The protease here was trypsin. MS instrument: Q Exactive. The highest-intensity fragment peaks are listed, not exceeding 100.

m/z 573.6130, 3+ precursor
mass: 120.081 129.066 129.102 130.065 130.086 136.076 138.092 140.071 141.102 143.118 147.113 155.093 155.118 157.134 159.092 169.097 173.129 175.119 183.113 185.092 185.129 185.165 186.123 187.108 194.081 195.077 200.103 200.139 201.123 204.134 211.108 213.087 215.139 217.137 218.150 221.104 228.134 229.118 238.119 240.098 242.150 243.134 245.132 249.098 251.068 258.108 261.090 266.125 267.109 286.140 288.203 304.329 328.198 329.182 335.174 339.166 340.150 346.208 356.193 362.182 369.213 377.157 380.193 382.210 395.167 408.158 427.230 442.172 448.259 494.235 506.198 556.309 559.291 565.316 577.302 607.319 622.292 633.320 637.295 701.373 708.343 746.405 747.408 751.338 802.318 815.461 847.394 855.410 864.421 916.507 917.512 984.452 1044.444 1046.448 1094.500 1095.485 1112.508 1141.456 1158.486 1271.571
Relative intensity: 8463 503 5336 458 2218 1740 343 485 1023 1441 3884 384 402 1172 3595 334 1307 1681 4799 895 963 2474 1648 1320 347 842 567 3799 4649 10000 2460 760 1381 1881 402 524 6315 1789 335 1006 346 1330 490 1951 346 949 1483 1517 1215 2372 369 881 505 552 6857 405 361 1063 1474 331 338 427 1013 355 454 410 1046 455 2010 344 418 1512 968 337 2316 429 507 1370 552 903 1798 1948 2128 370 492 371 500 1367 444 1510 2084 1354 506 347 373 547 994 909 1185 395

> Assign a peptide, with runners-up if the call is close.
LNLEHQEFMEIMGK
Match confidence: 99%

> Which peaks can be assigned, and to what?
- 120.081: imm. F
- 129.102: y(1)-H2O+
- 130.086: y(1)-NH3+
- 147.113: y(1)+
- 186.123: y(2)-H2O+
- 187.108: y(2)-NH3+
- 200.139: a(2)+
- 204.134: y(2)+
- 211.108: b(2)-NH3+
- 215.139: internal-LE-CO
- 217.137: internal-IM-CO
- 228.134: b(2)+
- 240.098: internal-QE-H2O
- 243.134: internal-LE
- 245.132: internal-IM
- 249.098: internal-EH-H2O
- 258.108: internal-QE
- 261.090: internal-ME
- 266.125: internal-HQ
- 267.109: internal-EH
- 335.174: y(3)+
- 362.182: internal-LEH-H2O
- 377.157: internal-EHQ-H2O
- 380.193: internal-LEH
- 395.167: internal-EHQ
- 408.158: internal-EFM
- 448.259: y(4)+
- 494.235: internal-NLEH
- 559.291: y(5)-H2O+
- 577.302: y(5)+
- 607.319: b(5)+
- 708.343: y(6)+
- 847.394: b(7)-NH3+
- 855.410: y(7)+
- 864.421: b(7)+
- 984.452: y(8)+
- 1094.500: y(9)-H2O+
- 1095.485: y(9)-NH3+
- 1112.508: y(9)+
- 1271.571: b(10)+

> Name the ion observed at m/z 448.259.
Peak at m/z 448.259, assigned y(4)+: the last 4 residues (IMGK), charge 1+.

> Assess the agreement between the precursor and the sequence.
Using the theoretical m/z of 573.6129, one obtains an error of +0.2 ppm.

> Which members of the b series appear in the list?
b2, b5, b7 and b10.